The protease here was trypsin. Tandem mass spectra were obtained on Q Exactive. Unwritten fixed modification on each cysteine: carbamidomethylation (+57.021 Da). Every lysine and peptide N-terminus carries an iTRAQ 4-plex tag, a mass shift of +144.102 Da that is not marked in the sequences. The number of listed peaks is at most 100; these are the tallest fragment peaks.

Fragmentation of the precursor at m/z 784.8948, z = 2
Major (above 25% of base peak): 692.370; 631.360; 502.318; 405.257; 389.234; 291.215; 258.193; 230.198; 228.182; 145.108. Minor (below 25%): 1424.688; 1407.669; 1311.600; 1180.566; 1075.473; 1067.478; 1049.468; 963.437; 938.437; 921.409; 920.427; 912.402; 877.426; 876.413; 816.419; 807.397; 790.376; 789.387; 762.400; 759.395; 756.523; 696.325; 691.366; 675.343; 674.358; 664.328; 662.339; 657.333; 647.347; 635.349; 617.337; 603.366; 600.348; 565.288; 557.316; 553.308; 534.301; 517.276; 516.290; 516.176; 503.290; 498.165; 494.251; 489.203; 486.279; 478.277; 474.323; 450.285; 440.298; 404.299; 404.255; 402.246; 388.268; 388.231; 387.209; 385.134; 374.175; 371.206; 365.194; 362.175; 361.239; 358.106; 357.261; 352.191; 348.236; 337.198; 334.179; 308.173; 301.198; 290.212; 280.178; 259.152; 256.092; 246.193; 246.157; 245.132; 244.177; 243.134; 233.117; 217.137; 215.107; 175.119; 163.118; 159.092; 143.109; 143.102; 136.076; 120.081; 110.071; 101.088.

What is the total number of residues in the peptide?
The peptide has 11 residues.

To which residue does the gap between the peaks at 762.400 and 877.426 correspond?
The residue matching the gap of 115.026 is aspartate (D), residue mass 115.027.

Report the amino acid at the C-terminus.
Residue: lysine (K).

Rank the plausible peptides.
LMIEMDGTENK, probability 0.99

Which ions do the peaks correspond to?
- y1, 291.22
- y2, 405.26
- y3, 534.30
- y4, 635.35
- y5, 692.37
- y6, 807.40
- y7, 938.44
- y8, 1067.48
- y9, 1180.57
- y10, 1311.60
- b1, 258.19
- b2, 389.23
- b3, 502.32
- b4, 631.36
- b5, 762.40
- b6, 877.43
- y2-NH3, 388.23
- y3-H2O, 516.29
- y3-NH3, 517.28
- y4-H2O, 617.34
- y5-H2O, 674.36
- y5-NH3, 675.34
- y6-H2O, 789.39
- y6-NH3, 790.38
- y7-H2O, 920.43
- y7-NH3, 921.41
- y8-H2O, 1049.47
- a1, 230.20
- a2, 361.24
- a3, 474.32
- a4, 603.37
- MI-CO internal, 217.14
- IE internal, 243.13
- MI internal, 245.13
- MIE internal, 374.18
- IEMD internal, 489.20
- cleaved tag, 145.11

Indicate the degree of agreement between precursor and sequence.
Calculation gives m/z 784.8988, hence an error of -5.0 ppm.